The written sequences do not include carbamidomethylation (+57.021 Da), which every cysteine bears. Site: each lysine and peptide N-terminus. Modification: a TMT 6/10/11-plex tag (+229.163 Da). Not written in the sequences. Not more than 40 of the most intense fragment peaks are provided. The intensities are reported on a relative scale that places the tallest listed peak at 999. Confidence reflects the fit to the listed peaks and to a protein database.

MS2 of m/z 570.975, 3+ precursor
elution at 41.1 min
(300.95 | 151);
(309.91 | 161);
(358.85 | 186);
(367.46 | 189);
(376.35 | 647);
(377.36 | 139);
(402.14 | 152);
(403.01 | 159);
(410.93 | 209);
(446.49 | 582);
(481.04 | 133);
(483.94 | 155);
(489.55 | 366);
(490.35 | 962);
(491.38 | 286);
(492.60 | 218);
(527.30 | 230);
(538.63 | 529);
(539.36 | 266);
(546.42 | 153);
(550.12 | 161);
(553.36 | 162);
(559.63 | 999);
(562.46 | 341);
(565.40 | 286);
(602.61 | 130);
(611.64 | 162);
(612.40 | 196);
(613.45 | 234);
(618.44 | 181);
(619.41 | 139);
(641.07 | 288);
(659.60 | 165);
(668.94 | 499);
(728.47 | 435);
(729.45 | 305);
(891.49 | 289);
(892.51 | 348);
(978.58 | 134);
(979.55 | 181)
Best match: AQLADYSDQNK
P(correct): 0.99
Theoretical neutral mass: 1709.8990 Da | Bonds covered: 7 of 10 | Source protein: Syntaxin-binding protein 4 (STXBP4, Q6ZWJ1) | Measured neutral mass: 1709.903 Da | Residues the ladder does not order: A1-A4
Assigned peaks: y2 = 490.35 | y1 = 376.35 | b6^2+ = 446.49 | b5 = 728.47 | b7^2+ = 489.55 | b6 = 891.49 | precursor-H2O^3+ = 565.40 | y2 M+1 = 491.38 | b4 = 613.45 | y5^2+ = 410.93 | y4^2+ = 367.46 | y3 = 618.44 | b10-H2O^2+ = 659.60 | b9^2+ = 611.64 | y3^2+ = 309.91 | y7^2+ = 550.12 | y1 M+1 = 377.36 | b7 = 978.58 | b7-H2O^2+ = 481.04

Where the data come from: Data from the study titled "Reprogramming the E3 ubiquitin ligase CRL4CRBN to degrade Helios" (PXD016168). The analysed material came from Homo sapiens. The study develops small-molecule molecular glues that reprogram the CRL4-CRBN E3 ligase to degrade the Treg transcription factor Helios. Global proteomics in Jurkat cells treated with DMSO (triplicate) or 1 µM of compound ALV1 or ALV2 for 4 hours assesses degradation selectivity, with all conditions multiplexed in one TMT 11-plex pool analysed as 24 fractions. Sample conditions: run type: fraction series; strain: Jurkat; material: cells; health: T-cell acute lymphoblastic leukemia cell line; time: 4 hours; tmt channels: vehicle (DMSO) x3, ALV1 1 µM, ALV2 1 µM; fraction: 9. Cleavage enzyme: trypsin. Instrument used: Orbitrap Fusion Lumos. Fragmentation used: CID. Fragment masses are of low resolution, good to about 0.5 m/z.